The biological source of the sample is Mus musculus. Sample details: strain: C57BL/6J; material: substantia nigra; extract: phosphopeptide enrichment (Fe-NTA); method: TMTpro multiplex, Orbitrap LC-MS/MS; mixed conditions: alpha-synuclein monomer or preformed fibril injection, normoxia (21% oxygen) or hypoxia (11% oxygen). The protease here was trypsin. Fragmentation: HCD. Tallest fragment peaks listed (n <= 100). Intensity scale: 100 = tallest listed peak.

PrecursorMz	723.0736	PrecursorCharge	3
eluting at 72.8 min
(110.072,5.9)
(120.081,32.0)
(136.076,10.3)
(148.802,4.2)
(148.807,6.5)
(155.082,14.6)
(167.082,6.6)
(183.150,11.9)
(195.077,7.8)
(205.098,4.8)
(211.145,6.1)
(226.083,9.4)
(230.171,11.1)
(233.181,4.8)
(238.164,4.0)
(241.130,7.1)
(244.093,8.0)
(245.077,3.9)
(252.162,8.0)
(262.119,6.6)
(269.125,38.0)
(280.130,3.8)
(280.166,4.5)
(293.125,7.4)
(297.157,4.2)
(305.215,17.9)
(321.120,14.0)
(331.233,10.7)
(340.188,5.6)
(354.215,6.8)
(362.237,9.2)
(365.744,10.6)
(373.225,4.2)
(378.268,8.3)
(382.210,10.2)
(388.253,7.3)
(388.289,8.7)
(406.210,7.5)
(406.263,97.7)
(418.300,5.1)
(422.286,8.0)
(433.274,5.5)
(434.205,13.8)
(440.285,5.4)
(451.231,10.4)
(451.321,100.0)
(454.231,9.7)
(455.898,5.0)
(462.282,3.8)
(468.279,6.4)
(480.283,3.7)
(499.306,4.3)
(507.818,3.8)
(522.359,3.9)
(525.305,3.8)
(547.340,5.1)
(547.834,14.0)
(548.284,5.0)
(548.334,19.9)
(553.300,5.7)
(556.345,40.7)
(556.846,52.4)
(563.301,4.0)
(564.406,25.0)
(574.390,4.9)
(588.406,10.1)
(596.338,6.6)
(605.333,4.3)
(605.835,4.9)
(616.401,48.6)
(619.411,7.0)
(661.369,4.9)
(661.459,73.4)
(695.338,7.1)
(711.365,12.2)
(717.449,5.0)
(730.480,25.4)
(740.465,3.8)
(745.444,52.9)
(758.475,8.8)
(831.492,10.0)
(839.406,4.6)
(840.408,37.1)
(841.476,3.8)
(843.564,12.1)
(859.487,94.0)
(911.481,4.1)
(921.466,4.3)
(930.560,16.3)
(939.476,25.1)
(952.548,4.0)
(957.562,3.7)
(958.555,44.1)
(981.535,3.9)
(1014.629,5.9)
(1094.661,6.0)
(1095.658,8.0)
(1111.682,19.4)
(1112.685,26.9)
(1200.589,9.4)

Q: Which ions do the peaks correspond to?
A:
y1 +K(+304.21)	451.32
y2 +I	564.41
y3 +P	661.46
y3 2+	331.23
y8 2+	605.33
b1 +(+304.21)-T	406.26
b3 +PL	616.40
b4 +E	745.44
b5 +N	859.49
b6 +V	958.56
y4-H3PO4	730.48
y4-H3PO4 2+	365.74
y5-H3PO4	843.56
y5-H3PO4 2+	422.29
y7-H3PO4	1014.63
y7-H3PO4 2+	507.82
y8-H3PO4	1111.68
y8-H3PO4 2+	556.35
b5-H2O	841.48
a1	378.27
a3	588.41
a4	717.45
a5	831.49
a6	930.56
internal PG	155.08
internal PL-CO	183.15
internal PL	211.15
internal EN-H2O	226.08
internal EN	244.09
internal PGN	269.13
internal PLE	340.19
internal PGNL	382.21
internal PLEN	454.23
internal PLENV	553.30
tag ion	305.22
y8-H3PO4 2+ iso1	556.85
y8 2+ iso1	605.84

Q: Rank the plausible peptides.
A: {"(+304.21)-TPLENVPGNLS(+79.97)PIK(+304.21)": "99%"}

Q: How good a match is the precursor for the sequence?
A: m/z calculated: 723.0722. Resulting error: +2.0 ppm.

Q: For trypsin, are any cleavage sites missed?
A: Zero missed sites.

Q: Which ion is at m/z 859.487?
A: The peak at m/z 859.487 is the ion b5, which here means the first 5 residues (TPLEN), charge 1+.